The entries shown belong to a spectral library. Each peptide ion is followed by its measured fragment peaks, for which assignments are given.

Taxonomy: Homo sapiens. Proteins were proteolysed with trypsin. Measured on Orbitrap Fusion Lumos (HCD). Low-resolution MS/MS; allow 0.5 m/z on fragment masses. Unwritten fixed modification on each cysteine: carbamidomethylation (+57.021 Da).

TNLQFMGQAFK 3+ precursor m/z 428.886
129.15|100 y1-H2O
130.13|32
147.12|43 y1
149.09|12
155.08|80
156.08|7
183.09|50 y3^2+
197.19|7
200.09|14
201.11|11
209.06|10
240.17|37
241.06|18
258.11|30
276.14|18 y2-H2O or y5^2+
283.21|7
311.13|44 b3-H2O
312.11|11
329.21|9 b3
340.99|46 y6^2+
347.15|34 y3-H2O
348.25|8
351.06|12
353.18|8
356.50|8
358.96|43
362.44|14
369.16|9
371.24|10
411.21|7
414.52|10
420.15|7
423.40|29
440.17|13 b4-NH3
454.28|7
457.24|11 b4
458.20|30
459.16|8
464.30|10
470.36|8
475.23|25 y4-H2O
476.14|9 y4-H2O isotope
478.73|22 y8^2+
479.42|16
482.17|15
487.90|9
525.58|10
526.41|7
534.40|28
535.27|12
543.15|38
543.91|27
569.17|11
570.19|7
586.21|17
604.20|33 b5
605.26|9 b5 isotope
611.26|7
663.33|8
664.28|11
681.28|13 y6
682.24|10
717.33|31
718.25|13
Probability correct: 0.98

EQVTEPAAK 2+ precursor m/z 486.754
102.08|21 a1
110.07|21
129.12|61 y1-H2O
130.08|13
147.10|24 y1
154.07|14
157.98|13
171.05|12
175.07|11
186.04|21
189.06|45
200.95|9
208.13|11
209.16|11
212.05|18
213.05|10
217.01|14
218.22|17 y2
223.07|9
239.01|10
240.05|62 b2-H2O
241.11|13
257.04|9
258.03|28 b2
294.04|10
328.13|9
338.07|28
339.20|20
340.28|10
350.06|8
362.17|9
368.06|11
373.94|16
378.53|17
386.21|100 y4
387.27|15 y4 isotope
402.84|13
422.17|9 y8^2+
433.23|9
469.15|14
470.14|17
477.51|21
497.19|16 y5-H2O
506.75|13
510.06|8
515.17|19 y5
557.29|10
569.18|15 b5-H2O
609.14|10
613.04|14
616.26|56 y6
617.19|47
659.24|8
697.26|9
715.41|53 y7
716.49|35
755.42|12
756.36|22
757.38|23
784.35|15
787.44|13
843.37|16 y8
844.40|8 y8 isotope
875.40|11
Probability correct: 0.99